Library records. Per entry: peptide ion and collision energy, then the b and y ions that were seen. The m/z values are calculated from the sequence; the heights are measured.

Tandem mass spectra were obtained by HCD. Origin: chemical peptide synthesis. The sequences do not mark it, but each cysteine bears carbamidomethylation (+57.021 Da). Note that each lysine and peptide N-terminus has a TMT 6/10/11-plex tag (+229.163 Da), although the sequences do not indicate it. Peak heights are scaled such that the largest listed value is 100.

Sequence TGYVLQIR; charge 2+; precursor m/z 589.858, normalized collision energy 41
```
175.119 | 77 <y(1)>
288.203 | 11 <y(2)>
331.218 | 12 <b(1)>
388.239 | 17 <b(2)>
416.262 | 8 <y(3)>
529.346 | 10 <y(4)>
551.303 | 89 <b(3)>
628.414 | 7 <y(5)>
650.371 | 100 <b(4)>
763.455 | 44 <b(5)>
791.477 | 6 <y(6)>
848.499 | 21 <y(7)>
891.514 | 22 <b(6)>
```

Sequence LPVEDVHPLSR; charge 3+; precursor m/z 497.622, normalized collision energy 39
```
175.119 | 19 <y(1)>
236.648 | 4 <y(4)^2>
262.151 | 3 <y(2)>
305.177 | 9 <y(5)^2>
343.254 | 39 <b(1)>
354.711 | 2 <y(6)^2>
375.235 | 5 <y(3)>
440.307 | 2 <b(2)>
472.288 | 100 <y(4)>
510.290 | 1 <b(7)^2>
539.375 | 12 <b(3)>
574.807 | 1 <y(10)^2>
609.347 | 11 <y(5)>
668.418 | 13 <b(4)>
708.415 | 3 <y(6)>
783.445 | 56 <b(5)>
823.442 | 2 <y(7)>
882.513 | 11 <b(6)>
952.485 | 3 <y(8)>
```

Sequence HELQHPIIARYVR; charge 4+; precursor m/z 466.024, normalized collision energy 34
```
175.119 | 8 <y(1)>
184.118 | 1 <b(1)^2>
248.639 | 5 <b(2)^2>
305.182 | 4 <b(3)^2>
329.875 | 5 <y(8)^3>
367.229 | 9 <b(1)>
369.211 | 6 <b(4)^2>
375.561 | 4 <y(9)^3>
389.240 | 5 <y(6)^2>
437.251 | 2 <y(3)>
437.740 | 4 <b(5)^2>
445.782 | 7 <y(7)^2>
494.309 | 100 <y(8)^2>
496.272 | 19 <b(2)>
542.809 | 1 <b(7)^2>
562.838 | 15 <y(9)^2>
609.356 | 12 <b(3)>
626.867 | 4 <y(10)^2>
683.409 | 1 <y(11)^2>
737.414 | 14 <b(4)>
747.931 | 2 <y(12)^2>
```

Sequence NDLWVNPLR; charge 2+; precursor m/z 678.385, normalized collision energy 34
```
175.119 | 78 <y(1)>
288.203 | 1 <y(2)>
344.213 | 20 <b(1)>
385.256 | 24 <y(3)>
459.240 | 100 <b(2)>
499.299 | 13 <y(4)>
572.324 | 38 <b(3)>
598.367 | 12 <y(5)>
758.403 | 45 <b(4)>
784.446 | 18 <y(6)>
857.472 | 32 <b(5)>
897.531 | 53 <y(7)>
971.515 | 46 <b(6)>
1012.557 | 12 <y(8)>
1068.568 | 5 <b(7)>
1181.652 | 12 <b(8)>
```

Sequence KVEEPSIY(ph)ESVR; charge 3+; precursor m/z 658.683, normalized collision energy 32
```
175.119 | 54 <y(1)>
274.187 | 8 <y(2)>
294.218 | 15 <b(1)^2>
343.752 | 11 <b(2)^2>
361.219 | 15 <y(3)>
408.273 | 42 <b(3)^2>
472.794 | 100 <b(4)^2>
515.734 | 15 <y(8)^2>
521.321 | 7 <b(5)^2>
564.837 | 15 <b(6)^2>
587.428 | 5 <b(1)>
621.379 | 25 <b(7)^2>
686.497 | 4 <b(2)>
733.292 | 7 <y(5)>
742.894 | 12 <b(8)^2>
807.415 | 19 <b(9)^2>
846.376 | 4 <y(6)>
850.931 | 9 <b(10)^2>
900.465 | 11 <b(11)^2>
933.408 | 8 <y(7)>
944.582 | 10 <b(4)>
1030.460 | 34 <y(8)>
```

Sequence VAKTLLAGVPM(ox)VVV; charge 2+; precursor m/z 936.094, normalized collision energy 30
```
217.155 | 1 <y(2)>
329.239 | 3 <b(1)>
400.276 | 1 <b(2)>
560.311 | 49 <y(5)>
578.397 | 9 <b(7)^2>
606.908 | 35 <b(8)^2>
656.442 | 100 <b(9)^2>
704.968 | 3 <b(10)^2>
757.534 | 3 <b(3)>
778.486 | 33 <b(11)^2>
828.020 | 31 <b(12)^2>
858.581 | 2 <b(4)>
877.554 | 19 <b(13)^2>
971.665 | 4 <b(5)>
1084.749 | 8 <b(6)>
1155.786 | 10 <b(7)>
1212.808 | 17 <b(8)>
1311.876 | 55 <b(9)>
```

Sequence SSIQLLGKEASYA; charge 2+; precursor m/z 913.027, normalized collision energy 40
```
317.202 | 34 <b(1)>
340.150 | 4 <y(3)>
404.234 | 69 <b(2)>
517.318 | 50 <b(3)>
643.416 | 26 <b(8)^2>
645.377 | 100 <b(4)>
707.937 | 32 <b(9)^2>
743.456 | 17 <b(10)^2>
758.461 | 57 <b(5)>
786.972 | 13 <b(11)^2>
871.545 | 29 <b(6)>
897.488 | 11 <y(6)>
928.567 | 16 <b(7)>
954.509 | 29 <y(7)>
1067.593 | 15 <y(8)>
1180.677 | 9 <y(9)>
1308.736 | 5 <y(10)>
1508.852 | 5 <y(12)>
```

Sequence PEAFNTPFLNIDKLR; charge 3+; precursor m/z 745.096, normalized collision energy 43
```
175.119 | 73 <y(1)>
288.203 | 13 <y(2)>
323.234 | 66 <y(3)^2>
327.223 | 3 <b(1)>
380.748 | 6 <y(4)^2>
437.290 | 3 <y(5)^2>
456.266 | 87 <b(2)>
494.311 | 5 <y(6)^2>
527.303 | 100 <b(3)>
550.853 | 5 <y(7)^2>
624.387 | 3 <y(8)^2>
645.461 | 45 <y(3)>
672.914 | 15 <y(9)^2>
674.371 | 56 <b(4)>
723.438 | 3 <y(10)^2>
760.488 | 9 <y(4)>
780.459 | 2 <y(11)^2>
788.414 | 57 <b(5)>
853.993 | 1 <y(12)^2>
873.572 | 7 <y(5)>
889.462 | 30 <b(6)>
987.615 | 18 <y(6)>
1030.085 | 4 <b(14)^2>
1100.699 | 11 <y(7)>
1133.583 | 4 <b(8)>
1246.667 | 2 <b(9)>
1247.767 | 7 <y(8)>
1344.820 | 23 <y(9)>
1445.868 | 2 <y(10)>
```

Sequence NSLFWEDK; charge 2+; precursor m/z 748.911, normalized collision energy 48
```
344.213 | 69 <b(1)>
376.276 | 64 <y(1)>
431.245 | 100 <b(2)>
491.303 | 15 <y(2)>
544.329 | 49 <b(3)>
620.345 | 10 <y(3)>
691.398 | 19 <b(4)>
806.425 | 8 <y(4)>
877.477 | 2 <b(5)>
953.493 | 3 <y(5)>
1006.520 | 1 <b(6)>
1121.547 | 1 <b(7)>
```

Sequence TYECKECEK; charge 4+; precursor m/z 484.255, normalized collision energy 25
```
333.178 | 25 <y(3)^2>
376.276 | 98 <y(1)>
437.898 | 12 <y(6)^3>
480.912 | 31 <y(7)^3>
494.281 | 100 <b(2)>
505.318 | 81 <y(2)>
570.810 | 42 <b(5)^2>
576.328 | 73 <y(5)^2>
623.324 | 24 <b(3)>
635.331 | 26 <b(6)^2>
656.344 | 79 <y(6)^2>
665.349 | 65 <y(3)>
720.865 | 71 <y(7)^2>
794.392 | 37 <y(4)>
```

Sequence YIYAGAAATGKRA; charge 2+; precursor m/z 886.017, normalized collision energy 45
```
246.156 | 35 <y(2)>
660.435 | 49 <y(4)>
740.418 | 92 <b(4)>
761.483 | 40 <y(5)>
797.440 | 94 <b(5)>
832.520 | 32 <y(6)>
868.477 | 100 <b(6)>
903.557 | 44 <y(7)>
939.514 | 56 <b(7)>
1031.616 | 72 <y(9)>
```

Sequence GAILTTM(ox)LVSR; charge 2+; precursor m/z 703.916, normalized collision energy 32
```
175.119 | 100 <y(1)>
262.151 | 23 <y(2)>
287.192 | 24 <b(1)>
358.229 | 74 <b(2)>
361.219 | 10 <y(3)>
471.313 | 80 <b(3)>
474.303 | 13 <y(4)>
584.397 | 57 <b(4)>
621.339 | 17 <y(5)>
685.445 | 31 <b(5)>
786.492 | 26 <b(6)>
823.434 | 22 <y(7)>
933.528 | 30 <b(7)>
936.518 | 27 <y(8)>
1046.612 | 24 <b(8)>
1049.602 | 19 <y(9)>
1145.680 | 16 <b(9)>
1232.712 | 11 <b(10)>
```